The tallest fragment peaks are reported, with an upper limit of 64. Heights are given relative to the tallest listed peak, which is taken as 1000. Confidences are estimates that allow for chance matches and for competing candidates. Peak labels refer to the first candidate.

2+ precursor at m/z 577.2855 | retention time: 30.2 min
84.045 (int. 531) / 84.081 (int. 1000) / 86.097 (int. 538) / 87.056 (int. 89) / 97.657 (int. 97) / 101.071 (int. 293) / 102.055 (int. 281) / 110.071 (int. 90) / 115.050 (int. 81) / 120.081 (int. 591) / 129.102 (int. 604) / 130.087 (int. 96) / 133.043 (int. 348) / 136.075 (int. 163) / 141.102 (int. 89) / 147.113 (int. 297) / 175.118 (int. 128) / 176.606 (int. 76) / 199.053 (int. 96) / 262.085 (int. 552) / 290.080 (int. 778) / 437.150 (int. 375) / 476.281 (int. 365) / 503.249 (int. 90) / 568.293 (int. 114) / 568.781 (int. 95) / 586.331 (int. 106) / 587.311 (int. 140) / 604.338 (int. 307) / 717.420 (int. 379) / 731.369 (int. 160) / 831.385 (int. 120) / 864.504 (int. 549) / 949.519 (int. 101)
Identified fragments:
| m/z | ion |
|---|---|
| 147.113 | y1 |
| 476.281 | y3 |
| 604.338 | y4 |
| 717.420 | y5 |
| 864.504 | y6 |
| 290.080 | b2 |
| 437.150 | b3 |
| 129.102 | y1-H2O |
| 130.087 | y1-NH3 |
| 586.331 | y4-H2O |
| 587.311 | y4-NH3 |
| 133.043 | a1 |
| 262.085 | a2 |
| 568.293 | p-H2O++ |
| 568.781 | p-NH3++ |
| 84.045 | Imm-E-H2O |
| 84.081 | Imm-K-NH3 |
| 86.097 | Imm-L/I |
| 101.071 | Imm-Q |
| 102.055 | Imm-E |
| 120.081 | Imm-F |
Top candidate: C(cam)EFLQSK(gg)K
Confidence: confident
Modified residues: carbamidomethylation on C1 and a diglycine remnant of ubiquitin on K7 | Formula: C49H80N14O16S | Mass error: -2.9 ppm | Matched intensity: 86% | Bonds covered: 5 of 7 | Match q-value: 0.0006 | Precursor neutral mass: 1152.556 Da | Residues whose order the peaks leave open: C1-E2, S6-K7

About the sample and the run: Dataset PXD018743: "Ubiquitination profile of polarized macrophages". The sample comes from Mus musculus. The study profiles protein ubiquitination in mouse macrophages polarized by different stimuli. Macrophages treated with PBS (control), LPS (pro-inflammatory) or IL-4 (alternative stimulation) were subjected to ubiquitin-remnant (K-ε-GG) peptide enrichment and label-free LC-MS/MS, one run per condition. Sample details: material: macrophages; treatment: interleukin-4; extract: K-ε-GG ubiquitin remnant peptide enrichment. Peptides were generated by digestion with trypsin. Mass spectrometer: Q Exactive. Fragmentation method: HCD.